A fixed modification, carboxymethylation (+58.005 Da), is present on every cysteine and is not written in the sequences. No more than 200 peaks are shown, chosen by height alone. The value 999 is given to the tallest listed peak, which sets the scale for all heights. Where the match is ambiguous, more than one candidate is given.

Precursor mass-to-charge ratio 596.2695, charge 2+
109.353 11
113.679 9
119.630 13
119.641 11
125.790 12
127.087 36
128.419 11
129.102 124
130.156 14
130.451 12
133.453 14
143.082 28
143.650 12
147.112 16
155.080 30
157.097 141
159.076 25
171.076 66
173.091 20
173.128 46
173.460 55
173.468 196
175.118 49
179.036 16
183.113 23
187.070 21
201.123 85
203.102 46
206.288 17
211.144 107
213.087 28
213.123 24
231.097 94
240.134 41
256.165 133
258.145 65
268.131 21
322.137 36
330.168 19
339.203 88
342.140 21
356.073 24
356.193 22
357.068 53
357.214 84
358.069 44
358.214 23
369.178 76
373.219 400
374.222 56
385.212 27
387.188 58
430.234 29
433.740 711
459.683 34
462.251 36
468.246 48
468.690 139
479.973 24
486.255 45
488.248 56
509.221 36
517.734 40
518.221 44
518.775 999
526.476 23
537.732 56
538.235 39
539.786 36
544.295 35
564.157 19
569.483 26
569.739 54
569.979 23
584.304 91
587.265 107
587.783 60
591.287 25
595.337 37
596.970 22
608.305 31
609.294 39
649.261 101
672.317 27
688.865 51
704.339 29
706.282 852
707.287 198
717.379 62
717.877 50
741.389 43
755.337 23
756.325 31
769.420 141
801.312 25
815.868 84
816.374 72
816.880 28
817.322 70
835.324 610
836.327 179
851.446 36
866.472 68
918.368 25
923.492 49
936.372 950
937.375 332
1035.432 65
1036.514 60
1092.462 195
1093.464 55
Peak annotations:
936.372,y8
706.282,y6
835.324,y7
373.219,y3
937.375,y8 M+1
707.287,y6 M+1
1092.462,y10
836.327,y7 M+1
157.097,b2
468.690,y8++
256.165,b3
129.102,a2
587.265,precursor-H2O++
649.261,y5
231.097,TE internal
339.203,b4-H2O
201.123,VT internal
357.214,b4
258.145,GVT internal
1035.432,y9
387.188,GVTE internal
374.222,y3 M+1
537.732,y10-H2O++
488.248,y4
1093.464,y10 M+1
175.118,y1
468.246,b5-H2O
173.128,VT-CO internal
203.102,TE-CO internal
486.255,b5
518.221,y9++
240.134,GVT-H2O internal
538.235,y10-H2O++ M+1
509.221,y9-H2O++
459.683,y8-H2O++
213.087,DP internal
159.076,EG-CO internal
918.368,y8-H2O
801.312,b8-H2O
358.214,b4 M+1
183.113,VT-H2O internal
356.193,y3-NH3
187.070,EG internal
330.168,VTE internal
Shortlist:
  VGVTEGCDPTR [very strong, 99%]
Mods: only the fixed ones; Formula: C47H78N14O20S; Calculated mass: 1190.5238 Da; Mass error: +0.6 ppm; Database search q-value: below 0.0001; Neutral mass: 1190.524 Da; Residues the ladder does not order: P9-T10

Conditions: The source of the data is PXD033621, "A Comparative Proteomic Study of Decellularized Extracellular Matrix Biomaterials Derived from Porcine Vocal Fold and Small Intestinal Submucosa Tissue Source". Source species: Sus scrofa. Recorded for this sample: material: vocal fold; treatment: decellularized. Protein cleavage by trypsin. The instrument used was Orbitrap Fusion.